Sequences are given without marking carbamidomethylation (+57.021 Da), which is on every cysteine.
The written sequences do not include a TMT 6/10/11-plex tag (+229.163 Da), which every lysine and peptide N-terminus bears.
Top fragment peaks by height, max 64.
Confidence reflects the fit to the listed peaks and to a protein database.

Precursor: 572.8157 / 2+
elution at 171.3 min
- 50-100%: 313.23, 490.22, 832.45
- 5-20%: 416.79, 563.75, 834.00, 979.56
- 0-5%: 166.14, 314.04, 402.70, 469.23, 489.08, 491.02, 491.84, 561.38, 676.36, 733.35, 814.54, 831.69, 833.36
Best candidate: FIADGVFF
How sure: 99%
Other candidates: none found
Modified residues: only the fixed ones
Explained intensity: 91%
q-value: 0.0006
Protein match: 40S ribosomal protein S3 (PAPYR_4798, A0ABQ8ULE9)
Protein positions: 13-20
Taxon: Paratrimastix pyriformis
Precursor neutral mass: 1143.617 Da
Peptide ends: one end was not made by the enzyme
Order not shown by the fragments: F1-I2
Annotated peaks: y1 166.14 | y2 313.23 | y4 469.23 | b2 490.22 | b2 M+1 491.02 | b3 561.38 | precursor-H2O++ 563.75 | b4 676.36 | b5 733.35 | b6-H2O 814.54 | b6 832.45 | b6 M+1 833.36 | b7 979.56

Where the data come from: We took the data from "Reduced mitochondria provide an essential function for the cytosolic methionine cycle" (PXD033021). Species sampled: Paratrimastix pyriformis. The sample: material: cells; tmt channels: differential centrifugation subcellular fractions (LOPIT). Protein digestion was performed with trypsin. Measured on Orbitrap Fusion (CID). MS2 resolution: low (0.5 m/z tolerance).